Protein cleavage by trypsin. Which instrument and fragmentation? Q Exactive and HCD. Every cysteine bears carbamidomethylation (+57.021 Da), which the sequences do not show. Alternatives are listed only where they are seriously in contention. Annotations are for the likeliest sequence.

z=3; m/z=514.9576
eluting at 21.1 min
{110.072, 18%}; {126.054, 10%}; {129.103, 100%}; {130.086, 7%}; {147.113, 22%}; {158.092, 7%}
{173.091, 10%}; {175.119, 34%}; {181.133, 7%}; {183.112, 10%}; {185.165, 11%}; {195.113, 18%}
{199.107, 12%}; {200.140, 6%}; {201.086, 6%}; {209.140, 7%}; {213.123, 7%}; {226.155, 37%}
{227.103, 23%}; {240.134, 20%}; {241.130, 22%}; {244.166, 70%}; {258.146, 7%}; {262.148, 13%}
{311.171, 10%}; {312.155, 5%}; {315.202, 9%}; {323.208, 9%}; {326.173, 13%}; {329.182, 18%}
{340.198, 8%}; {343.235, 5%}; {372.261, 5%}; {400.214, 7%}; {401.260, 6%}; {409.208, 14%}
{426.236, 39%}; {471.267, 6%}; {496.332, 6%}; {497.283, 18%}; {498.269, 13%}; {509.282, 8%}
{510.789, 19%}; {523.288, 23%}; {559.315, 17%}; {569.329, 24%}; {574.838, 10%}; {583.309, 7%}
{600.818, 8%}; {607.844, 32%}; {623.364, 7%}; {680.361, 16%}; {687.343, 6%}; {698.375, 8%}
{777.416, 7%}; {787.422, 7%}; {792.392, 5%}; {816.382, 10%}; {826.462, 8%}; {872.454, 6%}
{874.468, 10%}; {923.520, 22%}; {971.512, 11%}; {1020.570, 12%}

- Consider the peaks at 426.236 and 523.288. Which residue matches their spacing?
  Difference 97.052, in line with proline (P) (residue mass 97.053).

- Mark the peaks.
  129.103  y1-H2O
130.086  y1-NH3
147.113  y1
173.091  internal AE-CO
183.112  b2-NH3
195.113  internal PP
199.107  internal EP-CO
200.140  b2
201.086  internal AE
226.155  y2-H2O
227.103  internal EP
240.134  internal KE-H2O
244.166  y2
258.146  internal KE
262.148  b5++
311.171  b3-H2O
312.155  b3-NH3
323.208  internal PPK
326.173  internal PEV
329.182  b3
343.235  y3
409.208  b4-NH3
426.236  b4
509.282  precursor-NH3+++
510.789  y9++
523.288  b5
559.315  y10++
569.329  y5
600.818  b11++
607.844  y11++
680.361  y6-H2O
698.375  y6
826.462  y7
923.520  y8
1020.570  y9

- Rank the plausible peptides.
  * KAEPPPPKEPEVPK (0.99)